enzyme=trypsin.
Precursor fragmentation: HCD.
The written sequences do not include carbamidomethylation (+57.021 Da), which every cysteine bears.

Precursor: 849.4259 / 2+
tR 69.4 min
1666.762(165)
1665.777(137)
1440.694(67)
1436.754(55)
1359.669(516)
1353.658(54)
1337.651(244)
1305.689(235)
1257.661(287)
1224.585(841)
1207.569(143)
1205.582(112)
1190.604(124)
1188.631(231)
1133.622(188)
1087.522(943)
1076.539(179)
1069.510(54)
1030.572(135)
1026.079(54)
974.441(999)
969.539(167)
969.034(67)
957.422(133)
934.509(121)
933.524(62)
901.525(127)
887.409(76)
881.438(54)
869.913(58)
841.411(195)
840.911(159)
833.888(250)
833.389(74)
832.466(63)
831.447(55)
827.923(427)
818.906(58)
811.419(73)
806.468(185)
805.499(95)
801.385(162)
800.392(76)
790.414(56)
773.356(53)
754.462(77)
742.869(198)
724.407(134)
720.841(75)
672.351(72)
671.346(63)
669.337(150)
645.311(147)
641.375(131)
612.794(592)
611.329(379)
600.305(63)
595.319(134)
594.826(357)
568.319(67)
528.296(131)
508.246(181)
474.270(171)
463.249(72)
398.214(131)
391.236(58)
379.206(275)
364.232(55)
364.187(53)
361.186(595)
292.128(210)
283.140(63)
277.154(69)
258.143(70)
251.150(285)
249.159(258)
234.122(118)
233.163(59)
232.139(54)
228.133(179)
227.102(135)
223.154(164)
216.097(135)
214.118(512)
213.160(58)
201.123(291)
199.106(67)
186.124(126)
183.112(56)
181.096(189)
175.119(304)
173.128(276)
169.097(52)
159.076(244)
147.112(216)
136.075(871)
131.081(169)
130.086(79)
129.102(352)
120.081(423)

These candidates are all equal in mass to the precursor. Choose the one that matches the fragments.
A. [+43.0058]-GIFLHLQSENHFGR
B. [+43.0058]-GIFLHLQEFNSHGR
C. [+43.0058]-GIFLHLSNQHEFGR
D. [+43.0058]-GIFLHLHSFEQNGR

C. Ion types: b and y; matched: 15 for A, 14 for B, 19 for C and 14 for D.

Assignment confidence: high, 99%
Peaks accounted for: y8 at 974.441 | y9 at 1087.522 | y10 at 1224.585 | b3 at 361.186 | y10++ at 612.794 | b2 at 214.118 | immonium F at 120.081 | b5 at 611.329 | y1 at 175.119 | int(LS) at 201.123 | int(LH) at 251.150 | int(LS-CO) at 173.128 | y3 at 379.206 | y12++ at 742.869 | parent-NH3++ M+1 at 841.411 | y4 at 508.246 | b4 at 474.270 | int(LH-CO) at 223.154 | parent-NH3++ at 840.911 | y11++ at 669.337 | y5 at 645.311 | y10-NH3 at 1207.569 | b6 at 724.407 | y8-NH3 at 957.422 | int(FLH) at 398.214 | a2 at 186.124 | b10 at 1190.604 | y7 at 887.409 | b8++ at 463.249 | y13-H2O++ at 790.414 | int(LS-H2O) at 183.112 | int(LHL) at 364.232 | y2 at 232.139 | y9-H2O at 1069.510